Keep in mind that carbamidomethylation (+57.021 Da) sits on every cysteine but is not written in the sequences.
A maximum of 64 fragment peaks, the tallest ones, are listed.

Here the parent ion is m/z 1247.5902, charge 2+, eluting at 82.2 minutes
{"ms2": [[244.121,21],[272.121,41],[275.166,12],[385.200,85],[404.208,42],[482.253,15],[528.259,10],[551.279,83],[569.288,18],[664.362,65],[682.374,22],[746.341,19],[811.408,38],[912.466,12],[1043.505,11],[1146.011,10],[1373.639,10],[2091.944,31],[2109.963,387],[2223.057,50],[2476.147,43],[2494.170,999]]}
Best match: DGVIPSLETMSENNEDVLFEAGK
Posterior probability: 0.99
Mods: none | Calculated monoisotopic mass: 2493.1581 Da | Intensity explained: 46% | Neutral mass: 2493.166 Da
Annotation: 272.121 -> b3, 275.166 -> y3, 385.200 -> b4, 404.208 -> y4, 482.253 -> b5, 528.259 -> PSLET internal, 551.279 -> y5, 569.288 -> b6, 664.362 -> y6, 682.374 -> b7, 811.408 -> b8, 912.466 -> b9, 1043.505 -> b10, 1373.639 -> b13, 2091.944 -> y19-H2O, 2109.963 -> y19, 2223.057 -> y20

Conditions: Protease for the digest: trypsin.